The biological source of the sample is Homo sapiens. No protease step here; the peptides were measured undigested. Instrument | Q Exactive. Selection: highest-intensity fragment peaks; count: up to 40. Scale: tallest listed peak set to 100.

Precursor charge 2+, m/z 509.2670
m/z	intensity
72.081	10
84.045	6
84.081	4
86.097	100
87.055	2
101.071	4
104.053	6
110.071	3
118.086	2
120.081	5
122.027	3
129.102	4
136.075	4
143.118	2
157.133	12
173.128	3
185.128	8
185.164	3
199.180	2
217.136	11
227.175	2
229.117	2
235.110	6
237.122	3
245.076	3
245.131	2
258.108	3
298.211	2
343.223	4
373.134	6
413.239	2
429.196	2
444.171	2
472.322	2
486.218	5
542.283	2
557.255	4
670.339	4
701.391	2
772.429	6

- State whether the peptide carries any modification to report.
  Nope.

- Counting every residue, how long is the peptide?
  9 residues in total.

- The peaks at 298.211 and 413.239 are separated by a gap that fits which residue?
  Subtraction gives 115.028, which matches the residue mass of aspartate (D) (115.027).

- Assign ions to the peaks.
  y(1) +C 122.03, y(2) +L 235.11, b(2) +AL 185.13, b(3) +I 298.21, b(4) +D 413.24, b(5) +E 542.28, b(6) +Q 670.34, a(2) 157.13, LI-CO internal 199.18, LI internal 227.18, ID internal 229.12, DE internal 245.08, EQ internal 258.11, DEQ internal 373.13, IDEQ internal 486.22, imm E-H2O 84.05, imm L/I 86.10, imm Q 101.07

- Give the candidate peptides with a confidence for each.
    ALIDEQILC: 99%

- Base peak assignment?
  m/z 86.097, ion imm L/I, the immonium ion of leucine or isoleucine.

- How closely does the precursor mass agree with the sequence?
  Theoretical m/z 509.2679; mass error -1.8 ppm.